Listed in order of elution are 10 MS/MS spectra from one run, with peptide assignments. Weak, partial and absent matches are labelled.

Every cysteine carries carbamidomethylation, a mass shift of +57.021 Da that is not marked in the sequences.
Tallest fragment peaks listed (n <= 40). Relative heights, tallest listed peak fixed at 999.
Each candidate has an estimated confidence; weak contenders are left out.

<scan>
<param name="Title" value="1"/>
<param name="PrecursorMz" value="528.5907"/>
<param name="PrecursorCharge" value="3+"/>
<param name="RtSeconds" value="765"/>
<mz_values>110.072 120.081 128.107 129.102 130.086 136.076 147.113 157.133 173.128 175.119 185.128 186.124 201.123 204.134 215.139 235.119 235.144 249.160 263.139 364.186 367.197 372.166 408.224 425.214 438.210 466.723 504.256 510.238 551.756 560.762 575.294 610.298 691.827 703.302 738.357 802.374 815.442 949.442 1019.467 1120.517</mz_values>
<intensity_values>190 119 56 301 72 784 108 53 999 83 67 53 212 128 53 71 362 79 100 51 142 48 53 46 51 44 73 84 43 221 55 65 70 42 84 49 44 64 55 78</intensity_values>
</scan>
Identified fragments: y1 +K at 147.113 | y2 +G at 204.134 | y3 +Y at 367.197 | y4 +H at 504.256 | y5 +A at 575.294 | y6 +Y at 738.357 | y7^2 +H at 438.210 | y8^2 +G at 466.723 | y9 +S at 1019.467 | y9^2 at 510.238 | y10 +T at 1120.517 | y10^2 at 560.762 | y11^2 +V at 610.298 | y12^2 +Y at 691.827 | b2 +SL at 201.123 | b3 +Y at 364.186 | y1-H2O at 129.102 | y1-NH3 at 130.086 | y2-H2O at 186.124 | y10-H2O^2 at 551.756 | a2 at 173.128 | int YV-CO at 235.144 | int YV at 263.139 | int HYA at 372.166 | imm. H at 110.072 | imm. Y at 136.076
Peptide: SLYVTSGHYAHYGK isolated at M+1
Conf.: 0.90
Also possible: none found
Intensity explained: 84% | Backbone bonds with an ion: 12 of 13 | Measured neutral mass: 1582.750 Da (M+1 peak)

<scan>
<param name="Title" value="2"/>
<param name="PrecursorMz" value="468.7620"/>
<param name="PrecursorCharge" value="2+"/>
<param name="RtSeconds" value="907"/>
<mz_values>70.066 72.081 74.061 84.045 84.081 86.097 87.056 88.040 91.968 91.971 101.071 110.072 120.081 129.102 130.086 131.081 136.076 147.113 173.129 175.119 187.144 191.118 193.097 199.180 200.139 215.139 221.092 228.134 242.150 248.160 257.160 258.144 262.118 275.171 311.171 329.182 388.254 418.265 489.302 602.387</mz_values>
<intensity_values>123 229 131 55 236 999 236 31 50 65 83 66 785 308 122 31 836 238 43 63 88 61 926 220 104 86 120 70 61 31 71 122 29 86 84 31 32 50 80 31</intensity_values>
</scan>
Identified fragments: y1 +K at 147.113 | y2 +Q at 275.171 | y3 +I at 388.254 | y4 +T at 489.302 | y5 +I at 602.387 | b2 +GY at 221.092 | y1-H2O at 129.102 | y1-NH3 at 130.086 | y2-H2O at 257.160 | y2-NH3 at 258.144 | a2 at 193.097 | int IT-CO at 187.144 | int NI-CO at 200.139 | int IT at 215.139 | int NI at 228.134 | int IQ at 242.150 | int NIT-H2O at 311.171 | int NIT at 329.182 | imm. T at 74.061 | imm. Q-NH3 at 84.045 | imm. K-NH3 at 84.081 | imm. L/I at 86.097 | imm. N at 87.056 | imm. Q at 101.071 | imm. Y at 136.076
Peptide: GYNITIQK
Conf.: 0.95
Also possible: none found
Intensity explained: 74% | Backbone bonds with an ion: 6 of 7 | Measured neutral mass: 935.509 Da

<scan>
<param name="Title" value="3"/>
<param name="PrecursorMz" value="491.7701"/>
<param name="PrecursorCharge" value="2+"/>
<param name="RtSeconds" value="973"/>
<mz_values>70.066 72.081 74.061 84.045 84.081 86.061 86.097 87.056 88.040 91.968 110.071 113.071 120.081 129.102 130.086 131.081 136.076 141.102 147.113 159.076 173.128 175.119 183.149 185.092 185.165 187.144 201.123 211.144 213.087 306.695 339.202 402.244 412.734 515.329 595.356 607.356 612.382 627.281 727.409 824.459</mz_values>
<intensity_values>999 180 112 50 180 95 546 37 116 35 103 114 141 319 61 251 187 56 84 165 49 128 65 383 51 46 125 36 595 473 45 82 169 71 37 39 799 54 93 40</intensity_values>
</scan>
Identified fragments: y1 +R at 175.119 | y3 +QV at 402.244 | y4 +L at 515.329 | y5 +P at 612.382 | y5^2 at 306.695 | y6 +D at 727.409 | y7 +P at 824.459 | y7^2 at 412.734 | b2 +GT at 159.076 | y5-NH3 at 595.356 | a2 at 131.081 | int PL-CO at 183.149 | int PD-CO at 185.092 | int PL at 211.144 | int PD at 213.087 | int PLQ at 339.202 | imm. P at 70.066 | imm. V at 72.081 | imm. T at 74.061 | imm. Q-NH3 at 84.045 | imm. L/I at 86.097 | imm. D at 88.040
Peptide: GTPDPLQVR
Conf.: 0.95
Also possible: none found
Intensity explained: 75% | Backbone bonds with an ion: 6 of 8 | Measured neutral mass: 981.526 Da

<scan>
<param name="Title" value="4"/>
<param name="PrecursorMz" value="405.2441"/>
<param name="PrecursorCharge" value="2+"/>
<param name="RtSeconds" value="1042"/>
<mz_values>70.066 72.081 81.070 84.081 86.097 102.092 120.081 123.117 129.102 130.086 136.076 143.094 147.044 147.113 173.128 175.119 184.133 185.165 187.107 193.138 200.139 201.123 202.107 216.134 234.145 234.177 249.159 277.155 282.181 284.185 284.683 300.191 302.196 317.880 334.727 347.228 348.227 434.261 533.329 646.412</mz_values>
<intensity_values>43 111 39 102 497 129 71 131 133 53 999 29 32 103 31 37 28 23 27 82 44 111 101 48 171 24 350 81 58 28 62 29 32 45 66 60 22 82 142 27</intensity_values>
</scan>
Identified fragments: y1 +K at 147.113 | y2 +S at 234.145 | y3 +L at 347.228 | y4 +S at 434.261 | y5 +V at 533.329 | y6 +L at 646.412 | b2 +YL at 277.155 | y1-H2O at 129.102 | y1-NH3 at 130.086 | y2-H2O at 216.134 | a2 at 249.159 | a3 at 348.227 | int SL-CO at 173.128 | int VS at 187.107 | int SL at 201.123 | int LVS-H2O at 282.181 | int LVS at 300.191 | imm. V at 72.081 | imm. K-NH3 at 84.081 | imm. L/I at 86.097 | imm. Y at 136.076
Peptide: YLVSLSK
Conf.: 0.98
Also possible: none found
Intensity explained: 76% | Backbone bonds with an ion: 6 of 6 | Measured neutral mass: 808.474 Da

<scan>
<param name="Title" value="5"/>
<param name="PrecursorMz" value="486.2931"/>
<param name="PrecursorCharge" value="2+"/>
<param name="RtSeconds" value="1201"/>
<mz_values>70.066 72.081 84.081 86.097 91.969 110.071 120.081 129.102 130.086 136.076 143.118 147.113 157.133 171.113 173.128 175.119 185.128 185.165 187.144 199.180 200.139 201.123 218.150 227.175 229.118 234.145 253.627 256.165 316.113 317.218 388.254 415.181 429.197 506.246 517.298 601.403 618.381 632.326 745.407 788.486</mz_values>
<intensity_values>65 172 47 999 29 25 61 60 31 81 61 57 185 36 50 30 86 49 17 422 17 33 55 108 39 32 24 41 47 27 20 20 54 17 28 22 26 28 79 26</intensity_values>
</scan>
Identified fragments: none made
Peptide: unidentified
Measured neutral mass: 970.572 Da

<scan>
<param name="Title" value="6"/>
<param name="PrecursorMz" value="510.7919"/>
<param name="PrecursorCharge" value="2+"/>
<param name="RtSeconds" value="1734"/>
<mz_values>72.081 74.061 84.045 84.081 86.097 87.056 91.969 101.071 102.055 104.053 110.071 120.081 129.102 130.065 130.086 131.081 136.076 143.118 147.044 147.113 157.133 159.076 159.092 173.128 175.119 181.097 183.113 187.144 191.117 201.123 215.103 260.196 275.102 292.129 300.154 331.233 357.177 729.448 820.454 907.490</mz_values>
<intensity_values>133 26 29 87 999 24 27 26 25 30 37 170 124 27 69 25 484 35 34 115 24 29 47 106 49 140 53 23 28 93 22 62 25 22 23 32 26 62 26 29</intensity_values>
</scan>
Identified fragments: y1 +K at 147.113 | y2 +L at 260.196 | y7 at 820.454 | y8 +S at 907.490 | b2 +IS at 201.123 | y1-H2O at 129.102 | y1-NH3 at 130.086 | b2-H2O at 183.113 | a2 at 173.128 | int SA-CO at 131.081 | int SA at 159.076 | imm. K-NH3 at 84.081 | imm. L/I at 86.097 | imm. N at 87.056 | imm. F at 120.081
Peptide: ISAFDNILK
Conf.: 0.70
Also possible: something unlisted (0.30)
Measured neutral mass: 1019.569 Da

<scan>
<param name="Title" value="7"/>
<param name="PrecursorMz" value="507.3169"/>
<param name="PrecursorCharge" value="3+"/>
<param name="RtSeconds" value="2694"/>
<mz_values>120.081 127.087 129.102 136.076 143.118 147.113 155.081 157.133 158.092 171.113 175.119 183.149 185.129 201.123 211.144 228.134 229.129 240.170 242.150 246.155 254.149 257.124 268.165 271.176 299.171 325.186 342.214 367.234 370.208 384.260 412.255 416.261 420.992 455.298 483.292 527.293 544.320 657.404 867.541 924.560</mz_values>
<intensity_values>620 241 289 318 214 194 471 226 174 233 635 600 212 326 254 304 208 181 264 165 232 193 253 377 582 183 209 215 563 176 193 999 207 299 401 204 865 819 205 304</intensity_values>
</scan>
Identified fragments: none made
Peptide: no reliable match
Measured neutral mass: 1518.929 Da

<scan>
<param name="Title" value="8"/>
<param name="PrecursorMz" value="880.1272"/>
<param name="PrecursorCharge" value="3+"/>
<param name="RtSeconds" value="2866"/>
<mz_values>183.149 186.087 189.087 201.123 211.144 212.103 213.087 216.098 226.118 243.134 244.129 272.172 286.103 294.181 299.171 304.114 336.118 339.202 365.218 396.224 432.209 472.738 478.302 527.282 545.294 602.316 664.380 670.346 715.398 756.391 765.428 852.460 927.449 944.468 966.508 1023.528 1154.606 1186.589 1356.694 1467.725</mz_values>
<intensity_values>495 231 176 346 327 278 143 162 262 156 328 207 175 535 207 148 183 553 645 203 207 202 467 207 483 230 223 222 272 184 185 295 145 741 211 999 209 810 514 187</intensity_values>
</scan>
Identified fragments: none made
Peptide: not identified
Measured neutral mass: 2637.360 Da

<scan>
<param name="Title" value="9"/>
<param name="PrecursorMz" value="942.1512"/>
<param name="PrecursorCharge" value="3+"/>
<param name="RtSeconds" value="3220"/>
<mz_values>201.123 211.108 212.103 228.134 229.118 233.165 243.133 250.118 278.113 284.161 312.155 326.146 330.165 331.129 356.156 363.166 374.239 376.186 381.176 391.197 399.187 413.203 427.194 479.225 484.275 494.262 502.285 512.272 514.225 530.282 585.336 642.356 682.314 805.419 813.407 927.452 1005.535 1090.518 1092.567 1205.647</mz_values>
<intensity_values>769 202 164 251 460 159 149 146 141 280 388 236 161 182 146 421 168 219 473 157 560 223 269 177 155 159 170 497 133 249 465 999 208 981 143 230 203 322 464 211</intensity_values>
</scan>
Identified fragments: y3 +NIK at 374.239 | y5 +PN at 585.336 | y6 +G at 642.356 | y7 +Y at 805.419 | y9 +TV at 1005.535 | y10 +S at 1092.567 | y11 +I at 1205.647 | b2 +EV at 229.118 | b3 +T at 330.165 | b5 +SL at 530.282 | y9-H2O^2 at 494.262 | b2-H2O at 211.108 | b3-H2O at 312.155 | b4-H2O at 399.187 | b5-H2O at 512.272 | a2 at 201.123 | a5 at 502.285 | int PN at 212.103 | int LN at 228.134 | int NY-CO at 250.118 | int NY at 278.113 | int PNN at 326.146 | int PGSN at 356.156 | int LNY at 391.197 | int PGSNA at 427.194 | int PGSNAS at 514.225
Peptide: EVTSLPGSNASSVLNYISTVYGPNNIK
Conf.: 0.90
Also possible: none found
Intensity explained: 72% | Backbone bonds with an ion: 10 of 26 | Measured neutral mass: 2823.432 Da

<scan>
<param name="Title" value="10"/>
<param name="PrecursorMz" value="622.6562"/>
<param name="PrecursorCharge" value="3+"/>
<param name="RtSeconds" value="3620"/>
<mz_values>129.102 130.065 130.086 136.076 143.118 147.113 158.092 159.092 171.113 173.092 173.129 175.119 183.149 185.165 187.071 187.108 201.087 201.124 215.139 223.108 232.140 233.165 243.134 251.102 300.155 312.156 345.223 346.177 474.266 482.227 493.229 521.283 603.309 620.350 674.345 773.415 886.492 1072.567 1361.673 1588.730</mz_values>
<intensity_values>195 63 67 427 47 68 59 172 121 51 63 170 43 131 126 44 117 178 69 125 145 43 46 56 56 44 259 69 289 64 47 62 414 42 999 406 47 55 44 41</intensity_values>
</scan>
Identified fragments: y1 +R at 175.119 | y2 +G at 232.140 | y3 +L at 345.223 | y4 +E at 474.266 | y5 +E at 603.309 | y6 +A at 674.345 | y7 +V at 773.415 | y8 +L at 886.492 | y10 +GE at 1072.567 | b2 +YS at 251.102 | b4 +LE at 493.229 | y1-NH3 at 158.092 | b3-H2O at 346.177 | a2 at 223.108 | int LG-CO at 143.118 | int LG at 171.113 | int AE-CO at 173.092 | int SL-CO at 173.129 | int GE at 187.071 | int AE at 201.087 | int SL at 201.124 | int TL at 215.139 | int LE at 243.134 | int LGE at 300.155 | imm. Y at 136.076
Peptide: YSLESTLGELVAEELGR
Conf.: 0.99
Also possible: none found
Intensity explained: 80% | Backbone bonds with an ion: 11 of 16 | Source protein: alpha-L-rhamnosidase (RGLFYP19_02039, A0A6N3E6J6) | Measured neutral mass: 1864.947 Da

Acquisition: For digestion, trypsin was used. Fragmentation by HCD; spectra measured on Q Exactive.